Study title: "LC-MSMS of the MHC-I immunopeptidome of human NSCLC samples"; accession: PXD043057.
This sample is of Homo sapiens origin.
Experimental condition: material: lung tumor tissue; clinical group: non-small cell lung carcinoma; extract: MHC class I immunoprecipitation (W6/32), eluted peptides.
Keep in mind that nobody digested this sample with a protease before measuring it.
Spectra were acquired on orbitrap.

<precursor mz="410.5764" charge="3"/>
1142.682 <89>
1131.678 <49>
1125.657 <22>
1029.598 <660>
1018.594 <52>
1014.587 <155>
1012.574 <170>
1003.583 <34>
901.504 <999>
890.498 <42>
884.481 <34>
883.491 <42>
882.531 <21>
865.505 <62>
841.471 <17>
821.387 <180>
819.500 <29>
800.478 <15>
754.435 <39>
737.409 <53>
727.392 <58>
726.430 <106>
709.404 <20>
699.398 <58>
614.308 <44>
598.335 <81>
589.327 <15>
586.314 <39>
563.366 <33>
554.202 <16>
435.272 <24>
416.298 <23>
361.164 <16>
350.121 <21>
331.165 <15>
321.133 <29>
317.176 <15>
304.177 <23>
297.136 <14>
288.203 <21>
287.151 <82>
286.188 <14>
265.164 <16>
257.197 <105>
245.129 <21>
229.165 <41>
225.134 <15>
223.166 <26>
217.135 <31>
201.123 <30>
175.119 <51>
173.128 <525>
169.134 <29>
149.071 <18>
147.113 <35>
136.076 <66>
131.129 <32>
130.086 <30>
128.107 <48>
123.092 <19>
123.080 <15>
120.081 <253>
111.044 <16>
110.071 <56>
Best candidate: SIFRYFLRK, probability 99%
Modified residues: none
Monoisotopic mass: 1228.7081 Da
Mass error: -0.6 ppm
Intensity explained: 44%
Backbone bonds with an ion: 7 of 8
Protein match: Ankyrin repeat and SOCS box protein 3 (ASB3, Q9Y575)
Location: 359-367
Order not shown by the fragments: L7-R8
Peak labels: 147.113 -> y_1+; 416.298 -> y_3+; 563.366 -> y_4+; 726.430 -> y_5+; 882.531 -> y_6+; 1029.598 -> y_7+; 1142.682 -> y_8+; 201.123 -> b_2+; 130.086 -> y_1-NH3+; 286.188 -> y_2-NH3+; 709.404 -> y_5-NH3+; 865.505 -> y_6-NH3+; 1012.574 -> y_7-NH3+; 1125.657 -> y_8-NH3+; 173.128 -> a_2+; 304.177 -> internal FR; 614.308 -> internal FRYF; 120.081 -> immonium F; 136.076 -> immonium Y